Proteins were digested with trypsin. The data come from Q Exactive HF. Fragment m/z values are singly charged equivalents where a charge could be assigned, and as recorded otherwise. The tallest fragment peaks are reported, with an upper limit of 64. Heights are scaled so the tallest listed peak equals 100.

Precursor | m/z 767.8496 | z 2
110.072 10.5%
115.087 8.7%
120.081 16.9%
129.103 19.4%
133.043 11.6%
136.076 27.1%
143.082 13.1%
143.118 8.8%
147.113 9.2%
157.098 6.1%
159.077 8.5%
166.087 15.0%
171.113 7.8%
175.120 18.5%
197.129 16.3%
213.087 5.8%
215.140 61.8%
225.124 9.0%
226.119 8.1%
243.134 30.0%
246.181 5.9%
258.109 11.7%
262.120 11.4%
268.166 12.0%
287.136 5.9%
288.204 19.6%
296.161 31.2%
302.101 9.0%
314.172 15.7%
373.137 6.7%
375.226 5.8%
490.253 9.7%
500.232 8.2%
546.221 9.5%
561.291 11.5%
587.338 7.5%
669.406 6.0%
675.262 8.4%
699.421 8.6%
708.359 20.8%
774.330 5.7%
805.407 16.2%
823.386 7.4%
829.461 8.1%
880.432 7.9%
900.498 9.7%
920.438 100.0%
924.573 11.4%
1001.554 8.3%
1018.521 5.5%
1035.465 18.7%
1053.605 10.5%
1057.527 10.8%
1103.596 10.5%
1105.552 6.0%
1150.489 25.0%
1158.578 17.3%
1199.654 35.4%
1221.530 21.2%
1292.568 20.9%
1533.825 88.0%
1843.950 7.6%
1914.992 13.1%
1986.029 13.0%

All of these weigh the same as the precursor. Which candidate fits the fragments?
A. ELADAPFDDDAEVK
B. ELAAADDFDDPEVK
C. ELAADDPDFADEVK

C

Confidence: 99%
Identified fragments: 115.087 int(AA-CO); 120.081 imm F; 129.103 y1-H2O+; 143.082 int(AA); 147.113 y1+; 213.087 int(DP); 215.140 a2+; 225.124 b2-H2O+; 243.134 b2+; 246.181 y2+; 258.109 int(AAD); 296.161 b3-H2O+; 302.101 int(ADD); 314.172 b3+; 373.137 int(AADD); 375.226 y3+; 490.253 y4+; 500.232 b5+; 546.221 int(PDFAD); 561.291 y5+; 675.262 int(PDFADE); 708.359 y6+; 823.386 y7+; 920.438 y8+; 1035.465 y9+; 1150.489 y10+; 1221.530 y11+; 1292.568 y12+